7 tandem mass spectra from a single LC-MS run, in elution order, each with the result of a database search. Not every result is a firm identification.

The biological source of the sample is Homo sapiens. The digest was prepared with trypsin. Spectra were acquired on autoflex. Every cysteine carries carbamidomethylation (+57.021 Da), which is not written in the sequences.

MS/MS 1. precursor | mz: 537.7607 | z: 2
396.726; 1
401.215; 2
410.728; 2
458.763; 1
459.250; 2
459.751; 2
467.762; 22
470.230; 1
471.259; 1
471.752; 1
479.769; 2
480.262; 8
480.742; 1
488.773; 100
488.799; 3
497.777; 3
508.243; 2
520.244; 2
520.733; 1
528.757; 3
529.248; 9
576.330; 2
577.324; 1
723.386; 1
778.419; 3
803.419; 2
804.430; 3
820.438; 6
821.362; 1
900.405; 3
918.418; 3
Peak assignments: 401.22 [y_3], 821.36 [y_6], 918.42 [y_7], 900.41 [b_7], 470.23 [y_4-H3PO4], 723.39 [y_6-H3PO4], 820.44 [y_7-H3PO4], 410.73 [y_7-H3PO4^2], 576.33 [b_5-H3PO4], 488.77 [parent-H3PO4^2], 528.76 [parent-H2O^2], 529.25 [parent-NH3^2]
Interpretation: RPPRS[+79.9663]PER
Certainty: firm, 99%

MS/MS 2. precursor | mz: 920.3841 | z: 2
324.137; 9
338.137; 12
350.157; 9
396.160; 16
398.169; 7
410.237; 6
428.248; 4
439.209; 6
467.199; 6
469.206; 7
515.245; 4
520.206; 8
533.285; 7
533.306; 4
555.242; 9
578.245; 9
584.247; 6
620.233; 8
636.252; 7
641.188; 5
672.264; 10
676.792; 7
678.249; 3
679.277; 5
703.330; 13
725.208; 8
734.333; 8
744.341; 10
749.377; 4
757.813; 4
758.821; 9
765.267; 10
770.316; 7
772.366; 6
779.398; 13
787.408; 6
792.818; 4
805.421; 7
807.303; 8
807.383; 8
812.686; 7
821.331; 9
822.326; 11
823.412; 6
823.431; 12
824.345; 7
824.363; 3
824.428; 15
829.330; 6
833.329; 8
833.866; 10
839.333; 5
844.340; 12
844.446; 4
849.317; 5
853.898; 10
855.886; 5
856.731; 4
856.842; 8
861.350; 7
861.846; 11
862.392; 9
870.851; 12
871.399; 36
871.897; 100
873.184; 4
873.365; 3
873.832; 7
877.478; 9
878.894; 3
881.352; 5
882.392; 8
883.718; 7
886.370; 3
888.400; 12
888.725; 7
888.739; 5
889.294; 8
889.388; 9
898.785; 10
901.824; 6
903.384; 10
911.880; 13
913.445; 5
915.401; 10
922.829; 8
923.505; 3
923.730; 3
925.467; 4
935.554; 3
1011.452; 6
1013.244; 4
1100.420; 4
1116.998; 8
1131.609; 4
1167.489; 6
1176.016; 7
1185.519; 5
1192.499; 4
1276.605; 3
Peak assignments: 533.29 [y_4], 829.33 [y_6], 1185.52 [y_9], 396.16 [b_4], 467.20 [b_5], 770.32 [b_8], 1011.45 [b_10], 844.45 [y_7-H3PO4], 1167.49 [y_9-H2O], 584.25 [y_9-H2O^2], 881.35 [b_9-NH3], 871.40 [parent-H3PO4^2], 911.88 [parent-NH3^2]
Interpretation: SNGHASTDQLS[+79.9663]EEKEK
Certainty: good, 90%

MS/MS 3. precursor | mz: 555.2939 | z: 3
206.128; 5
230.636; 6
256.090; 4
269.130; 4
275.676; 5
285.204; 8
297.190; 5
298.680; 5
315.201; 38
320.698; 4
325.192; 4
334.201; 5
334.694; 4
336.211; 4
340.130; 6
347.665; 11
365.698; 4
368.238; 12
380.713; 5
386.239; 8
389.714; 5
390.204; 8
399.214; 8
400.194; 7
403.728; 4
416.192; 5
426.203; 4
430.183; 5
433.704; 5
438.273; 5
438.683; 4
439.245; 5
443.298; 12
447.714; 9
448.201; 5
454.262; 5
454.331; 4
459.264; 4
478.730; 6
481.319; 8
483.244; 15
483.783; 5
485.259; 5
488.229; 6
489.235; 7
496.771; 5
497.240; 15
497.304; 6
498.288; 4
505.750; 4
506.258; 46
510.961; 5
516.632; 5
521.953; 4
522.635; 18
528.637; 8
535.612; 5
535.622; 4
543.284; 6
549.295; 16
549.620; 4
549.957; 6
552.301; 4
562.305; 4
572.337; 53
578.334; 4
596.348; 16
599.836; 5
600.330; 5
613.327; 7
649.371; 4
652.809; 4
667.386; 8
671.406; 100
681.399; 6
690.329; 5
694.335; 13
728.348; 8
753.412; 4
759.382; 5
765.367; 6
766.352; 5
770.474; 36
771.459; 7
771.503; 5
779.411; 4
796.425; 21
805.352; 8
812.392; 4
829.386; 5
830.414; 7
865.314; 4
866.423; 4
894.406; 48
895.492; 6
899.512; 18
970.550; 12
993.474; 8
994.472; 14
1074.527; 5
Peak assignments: 315.20 [y_3], 443.30 [y_4], 572.34 [y_5], 671.41 [y_6], 336.21 [y_6^2], 770.47 [y_7], 899.51 [y_8], 970.55 [y_9], 599.84 [y_11^2], 285.20 [b_2], 694.34 [b_5], 347.67 [b_5^2], 765.37 [b_6], 894.41 [b_7], 447.71 [b_7^2], 993.47 [b_8], 497.24 [b_8^2], 759.38 [b_13^2], 297.19 [y_3-H2O], 368.24 [b_3-H3PO4], 448.20 [b_3-H2O], 481.32 [b_4-H3PO4], 596.35 [b_5-H3PO4], 298.68 [b_5-H3PO4^2], 667.39 [b_6-H3PO4], 334.20 [b_6-H3PO4^2], 796.43 [b_7-H3PO4], 895.49 [b_8-H3PO4], 488.23 [b_8-H2O^2], 1074.53 [b_9-H2O], 562.31 [b_10-H3PO4^2], 522.64 [parent-H3PO4^3], 549.30 [parent-H2O^3], 549.62 [parent-NH3^3], 454.26 [internal VEKP], 549.96 [parent-NH3^3 M+1]
Interpretation: RKT[+79.9663]LDAEVVEKPAK
Certainty: firm, 99%

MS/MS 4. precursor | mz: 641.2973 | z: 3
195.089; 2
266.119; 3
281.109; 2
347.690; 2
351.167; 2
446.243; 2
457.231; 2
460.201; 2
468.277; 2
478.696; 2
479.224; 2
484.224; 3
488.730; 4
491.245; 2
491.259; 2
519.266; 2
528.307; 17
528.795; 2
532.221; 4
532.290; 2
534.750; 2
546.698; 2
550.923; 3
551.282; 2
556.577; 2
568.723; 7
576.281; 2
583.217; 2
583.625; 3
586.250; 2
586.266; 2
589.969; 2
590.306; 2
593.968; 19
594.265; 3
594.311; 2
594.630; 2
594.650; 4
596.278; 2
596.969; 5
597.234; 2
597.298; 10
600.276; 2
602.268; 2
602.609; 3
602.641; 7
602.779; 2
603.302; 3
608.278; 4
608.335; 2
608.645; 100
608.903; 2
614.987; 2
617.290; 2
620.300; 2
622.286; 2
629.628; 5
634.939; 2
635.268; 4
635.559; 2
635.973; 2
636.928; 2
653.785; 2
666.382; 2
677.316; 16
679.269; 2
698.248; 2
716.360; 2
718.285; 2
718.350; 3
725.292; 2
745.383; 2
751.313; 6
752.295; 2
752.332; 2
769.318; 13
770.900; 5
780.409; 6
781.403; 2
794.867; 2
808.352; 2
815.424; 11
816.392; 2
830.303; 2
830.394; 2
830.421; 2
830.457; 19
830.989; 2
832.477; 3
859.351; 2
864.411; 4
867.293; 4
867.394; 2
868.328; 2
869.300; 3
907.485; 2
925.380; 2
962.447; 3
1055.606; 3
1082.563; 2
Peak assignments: 830.46 [y_8], 1055.61 [y_10], 528.31 [y_10^2], 864.41 [y_16^2], 195.09 [b_2], 484.22 [b_5], 867.29 [b_8], 816.39 [b_15^2], 815.42 [y_16-H3PO4^2], 769.32 [b_8-H3PO4], 586.25 [b_11-H2O^2], 608.65 [parent-H3PO4^3], 666.38 [internal PKPTIE]
Interpretation: GHAAFTS[+79.9663]DPKPTIEVSGK
Certainty: tentative, 55%
Runners-up: GHAAFT[+79.9663]SDPKPTIEVSGK, speculative, 35%

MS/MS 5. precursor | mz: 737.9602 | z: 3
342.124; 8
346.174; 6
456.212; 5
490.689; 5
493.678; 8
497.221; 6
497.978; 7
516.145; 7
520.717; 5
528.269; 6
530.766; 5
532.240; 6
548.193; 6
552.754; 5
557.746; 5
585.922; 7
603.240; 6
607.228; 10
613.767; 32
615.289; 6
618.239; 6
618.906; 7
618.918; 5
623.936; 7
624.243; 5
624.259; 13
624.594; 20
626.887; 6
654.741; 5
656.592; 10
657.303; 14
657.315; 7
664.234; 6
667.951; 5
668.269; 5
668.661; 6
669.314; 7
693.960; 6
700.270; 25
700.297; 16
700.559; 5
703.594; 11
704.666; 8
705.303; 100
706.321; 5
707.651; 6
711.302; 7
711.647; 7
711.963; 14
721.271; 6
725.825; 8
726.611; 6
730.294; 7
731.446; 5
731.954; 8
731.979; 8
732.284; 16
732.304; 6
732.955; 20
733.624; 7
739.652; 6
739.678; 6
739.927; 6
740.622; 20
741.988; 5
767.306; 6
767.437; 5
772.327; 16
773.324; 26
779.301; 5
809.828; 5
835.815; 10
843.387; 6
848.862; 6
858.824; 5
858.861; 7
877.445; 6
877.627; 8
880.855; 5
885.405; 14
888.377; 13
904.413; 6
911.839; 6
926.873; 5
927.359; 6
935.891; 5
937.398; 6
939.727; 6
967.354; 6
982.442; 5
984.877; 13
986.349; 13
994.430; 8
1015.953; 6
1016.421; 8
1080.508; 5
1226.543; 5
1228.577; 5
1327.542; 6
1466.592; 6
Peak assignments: 657.30 [y_5], 772.33 [y_6], 885.41 [y_7], 1226.54 [y_10], 613.77 [y_10^2], 926.87 [y_15^2], 656.59 [y_16^3], 700.27 [y_17^3], 497.22 [b_4], 986.35 [b_8], 493.68 [b_8^2], 664.23 [b_11^2], 346.17 [y_3-NH3], 982.44 [y_8-H2O], 888.38 [b_8-H3PO4], 557.75 [b_10-H3PO4^2], 705.30 [parent-H3PO4^3], 731.95 [parent-H2O^3], 732.28 [parent-NH3^3]
Interpretation: LMDHGQS[+79.9663]HPEDIDMYSTR
Certainty: good, 90%

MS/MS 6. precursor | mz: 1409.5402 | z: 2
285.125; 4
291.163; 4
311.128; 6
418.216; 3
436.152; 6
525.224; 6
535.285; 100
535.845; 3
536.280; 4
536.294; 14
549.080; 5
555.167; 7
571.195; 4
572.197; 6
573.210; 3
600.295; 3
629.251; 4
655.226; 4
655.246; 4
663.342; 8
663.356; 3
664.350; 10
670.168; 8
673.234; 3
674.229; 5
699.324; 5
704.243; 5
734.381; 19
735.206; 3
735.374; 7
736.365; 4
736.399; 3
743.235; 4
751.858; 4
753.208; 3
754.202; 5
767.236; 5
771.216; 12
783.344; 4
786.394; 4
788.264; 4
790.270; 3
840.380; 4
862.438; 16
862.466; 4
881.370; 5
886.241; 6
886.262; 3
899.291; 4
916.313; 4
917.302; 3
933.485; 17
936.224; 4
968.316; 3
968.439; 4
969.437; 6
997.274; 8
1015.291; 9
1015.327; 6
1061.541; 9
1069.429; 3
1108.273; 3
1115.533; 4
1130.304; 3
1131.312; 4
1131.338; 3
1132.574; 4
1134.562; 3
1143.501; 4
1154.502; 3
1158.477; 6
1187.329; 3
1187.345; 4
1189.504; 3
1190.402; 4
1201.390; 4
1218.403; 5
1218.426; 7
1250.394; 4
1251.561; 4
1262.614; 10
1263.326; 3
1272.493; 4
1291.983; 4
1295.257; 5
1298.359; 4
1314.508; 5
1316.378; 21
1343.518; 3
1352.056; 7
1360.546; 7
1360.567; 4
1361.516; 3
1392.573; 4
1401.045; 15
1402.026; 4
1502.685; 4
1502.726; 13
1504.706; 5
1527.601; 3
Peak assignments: 291.16 [y_3], 535.29 [y_5], 663.34 [y_6], 734.38 [y_7], 862.44 [y_8], 933.49 [y_9], 1061.54 [y_10], 1132.57 [y_11], 1502.73 [y_15], 751.86 [y_15^2], 670.17 [b_6], 771.22 [b_7], 886.24 [b_8], 1015.29 [b_9], 1130.30 [b_10], 1187.35 [b_11], 1316.38 [b_12], 1115.53 [y_11-NH3], 572.20 [b_6-H3PO4], 673.23 [b_7-H3PO4], 753.21 [b_7-H2O], 754.20 [b_7-NH3], 788.26 [b_8-H3PO4], 917.30 [b_9-H3PO4], 997.27 [b_9-H2O], 1218.40 [b_12-H3PO4], 1298.36 [b_12-H2O], 1360.57 [parent-H3PO4^2], 1401.05 [parent-NH3^2], 1131.31 [b_10 M+1]
Interpretation: S[+79.9663]GDSDQTDEDGEPGSEAQAQAQPFGSK
Certainty: tentative, 55%
Runners-up: SGDS[+79.9663]DQTDEDGEPGSEAQAQAQPFGSK, tentative, 45%

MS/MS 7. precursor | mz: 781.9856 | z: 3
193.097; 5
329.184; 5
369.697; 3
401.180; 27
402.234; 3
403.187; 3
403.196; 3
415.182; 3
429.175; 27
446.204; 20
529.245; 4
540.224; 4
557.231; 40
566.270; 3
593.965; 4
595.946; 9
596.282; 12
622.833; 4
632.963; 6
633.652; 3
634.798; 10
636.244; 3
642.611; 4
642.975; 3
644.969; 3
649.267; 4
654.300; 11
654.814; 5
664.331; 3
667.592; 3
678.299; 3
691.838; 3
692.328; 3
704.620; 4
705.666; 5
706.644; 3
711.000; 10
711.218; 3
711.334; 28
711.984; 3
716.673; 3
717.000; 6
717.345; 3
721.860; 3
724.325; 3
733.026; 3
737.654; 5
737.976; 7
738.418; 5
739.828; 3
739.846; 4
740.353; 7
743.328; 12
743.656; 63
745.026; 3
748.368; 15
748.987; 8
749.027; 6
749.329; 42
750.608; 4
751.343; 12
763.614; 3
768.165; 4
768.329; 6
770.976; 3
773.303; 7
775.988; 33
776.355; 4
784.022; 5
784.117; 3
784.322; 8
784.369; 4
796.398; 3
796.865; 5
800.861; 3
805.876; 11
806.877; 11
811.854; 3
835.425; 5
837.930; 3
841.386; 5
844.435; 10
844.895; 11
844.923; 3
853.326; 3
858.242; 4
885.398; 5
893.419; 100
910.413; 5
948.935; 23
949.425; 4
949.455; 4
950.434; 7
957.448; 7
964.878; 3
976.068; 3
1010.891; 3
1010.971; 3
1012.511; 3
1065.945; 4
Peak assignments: 369.70 [y_7^2], 634.80 [y_12^2], 748.37 [y_14^2], 805.88 [y_15^2], 841.39 [y_16^2], 739.85 [y_14-NH3^2], 796.87 [y_15-H2O^2], 636.24 [b_6-H3PO4], 749.33 [parent-H3PO4^3], 775.99 [parent-H2O^3], 740.35 [y_14-NH3^2 M+1]
Interpretation: QS[+79.9663]LS[+79.9663]SADNLESDAQGHQVAAR
Certainty: speculative, 35%
Runners-up: QS[+79.9663]LSS[+79.9663]ADNLESDAQGHQVAAR, speculative, 30%; QSLS[+79.9663]S[+79.9663]ADNLESDAQGHQVAAR, speculative, 25%